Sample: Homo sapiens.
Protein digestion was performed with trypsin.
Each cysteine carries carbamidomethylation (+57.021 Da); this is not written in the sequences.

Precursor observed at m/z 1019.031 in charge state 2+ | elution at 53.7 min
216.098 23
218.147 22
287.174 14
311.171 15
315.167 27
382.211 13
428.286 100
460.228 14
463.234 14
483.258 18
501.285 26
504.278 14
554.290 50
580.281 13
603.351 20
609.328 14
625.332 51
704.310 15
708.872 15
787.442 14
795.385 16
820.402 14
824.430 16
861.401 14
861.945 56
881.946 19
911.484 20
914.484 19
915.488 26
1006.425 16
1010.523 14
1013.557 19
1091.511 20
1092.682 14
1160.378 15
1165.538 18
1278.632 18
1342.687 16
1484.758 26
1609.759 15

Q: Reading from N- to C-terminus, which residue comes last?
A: Lysine, symbol K.

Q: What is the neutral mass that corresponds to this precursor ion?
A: 2036.047 Da, i.e. (m/z − 1.00728) × 2.

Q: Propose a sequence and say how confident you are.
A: {"SGAVPAAAAQEAVEEDIPIAK": "firm"}

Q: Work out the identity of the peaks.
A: 216.098 b3+, 218.147 y2+, 311.171 internal-PAAA, 315.167 b4+, 382.211 internal-PAAAA, 428.286 y4+, 483.258 b6+, 554.290 b7+, 625.332 b8+, 824.430 b10+, 861.945 y17++, 911.484 y18++, 914.484 y8+, 1010.523 p-NH3++, 1013.557 y9+, 1609.759 b17+

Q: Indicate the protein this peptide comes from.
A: Large ribosomal subunit protein bL12m (MRPL12, P52815), residues 105 to 125.

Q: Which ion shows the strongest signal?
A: Peak at m/z 428.286, assigned y4+: the last 4 residues (PIAK), charge 1+.